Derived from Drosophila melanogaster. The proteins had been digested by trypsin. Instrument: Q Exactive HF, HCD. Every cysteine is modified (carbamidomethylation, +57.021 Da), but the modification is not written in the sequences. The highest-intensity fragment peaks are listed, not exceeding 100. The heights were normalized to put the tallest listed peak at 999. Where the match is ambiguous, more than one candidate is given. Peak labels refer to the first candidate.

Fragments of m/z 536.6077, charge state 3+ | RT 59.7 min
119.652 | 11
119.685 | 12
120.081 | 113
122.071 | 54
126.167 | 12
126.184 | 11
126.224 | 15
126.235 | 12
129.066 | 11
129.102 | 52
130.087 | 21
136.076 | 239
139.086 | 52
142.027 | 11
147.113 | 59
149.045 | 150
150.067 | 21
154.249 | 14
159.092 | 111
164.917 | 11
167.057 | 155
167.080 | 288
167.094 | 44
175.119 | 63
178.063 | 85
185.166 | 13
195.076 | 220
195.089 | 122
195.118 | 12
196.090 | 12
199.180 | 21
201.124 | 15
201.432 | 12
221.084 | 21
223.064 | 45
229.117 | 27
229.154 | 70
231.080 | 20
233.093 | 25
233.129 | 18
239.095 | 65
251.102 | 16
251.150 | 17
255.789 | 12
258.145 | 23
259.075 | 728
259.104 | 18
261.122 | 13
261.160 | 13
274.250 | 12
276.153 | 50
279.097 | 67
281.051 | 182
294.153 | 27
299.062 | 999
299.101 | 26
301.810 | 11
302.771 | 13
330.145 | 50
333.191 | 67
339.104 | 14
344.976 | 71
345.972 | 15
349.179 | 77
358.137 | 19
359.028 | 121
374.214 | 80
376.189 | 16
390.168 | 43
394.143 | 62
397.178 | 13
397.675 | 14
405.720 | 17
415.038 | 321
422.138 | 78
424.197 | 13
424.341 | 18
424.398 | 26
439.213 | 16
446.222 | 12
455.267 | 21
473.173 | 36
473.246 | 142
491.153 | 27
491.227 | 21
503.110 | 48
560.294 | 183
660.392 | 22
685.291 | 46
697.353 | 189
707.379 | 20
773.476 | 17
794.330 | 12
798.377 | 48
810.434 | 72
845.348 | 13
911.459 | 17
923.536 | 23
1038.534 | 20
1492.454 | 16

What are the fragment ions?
[(175.119, "y1 +R"), (374.214, "y3 +AQ"), (560.294, "y4 +W"), (697.353, "y5 +H"), (349.179, "y5^2+"), (810.434, "y6 +I"), (405.720, "y6^2+"), (1038.534, "y8 +DI"), (195.089, "b2 +GH"), (294.153, "b3 +V"), (685.291, "b6 +EFD"), (798.377, "b7 +I"), (911.459, "b8 +I"), (167.094, "a2"), (120.081, "imm F"), (159.092, "imm W")]

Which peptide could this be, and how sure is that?
GHVEFDIIHWAQR 99%

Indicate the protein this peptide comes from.
CD109 antigen (Tep2, Q9NFV7), residues 283 to 295; the same sequence is also encoded elsewhere (other genes: 1).